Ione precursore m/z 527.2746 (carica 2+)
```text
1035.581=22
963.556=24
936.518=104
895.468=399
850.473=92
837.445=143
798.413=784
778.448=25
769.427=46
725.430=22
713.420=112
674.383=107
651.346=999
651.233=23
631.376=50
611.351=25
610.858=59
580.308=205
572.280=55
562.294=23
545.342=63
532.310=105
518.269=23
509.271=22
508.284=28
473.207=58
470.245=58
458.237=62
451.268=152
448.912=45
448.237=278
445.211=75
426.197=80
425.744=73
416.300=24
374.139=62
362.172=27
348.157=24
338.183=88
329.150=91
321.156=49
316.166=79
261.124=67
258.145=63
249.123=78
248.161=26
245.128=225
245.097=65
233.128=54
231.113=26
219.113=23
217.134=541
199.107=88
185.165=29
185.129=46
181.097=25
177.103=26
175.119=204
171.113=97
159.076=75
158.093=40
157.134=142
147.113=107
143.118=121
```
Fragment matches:
175.119  y1 +R
338.183  y2 +Y
451.268  y3 +I
580.308  y4 +E
651.346  y5 +A
798.413  y6 +F
895.468  y7 +P
448.237  y7^2+
159.076  b2 +GT
158.093  y1-17
321.156  y2-17
562.294  y4-18
518.269  p-18^2+
171.113  TP-28 internal
181.097  TP-18 internal
199.107  TP internal
217.134  PF-28 internal
219.113  FA internal
245.128  PF internal
316.166  PFA internal
348.157  FAE internal
445.211  PFAE internal
Sequences that fit:
  GTPFAEIYR (0.99)
Monoisotopic mass: 1052.5291 Da
Precursor mass error: +5.3 ppm
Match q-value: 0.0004
From protein: Acyltransferase family protein (Bd2895, Q6MJ88)
Protein's organism: Bdellovibrio bacteriovorus

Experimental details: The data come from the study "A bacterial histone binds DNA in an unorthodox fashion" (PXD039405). Proteins were subjected to digestion with trypsin. The experiment used HCD for fragmentation.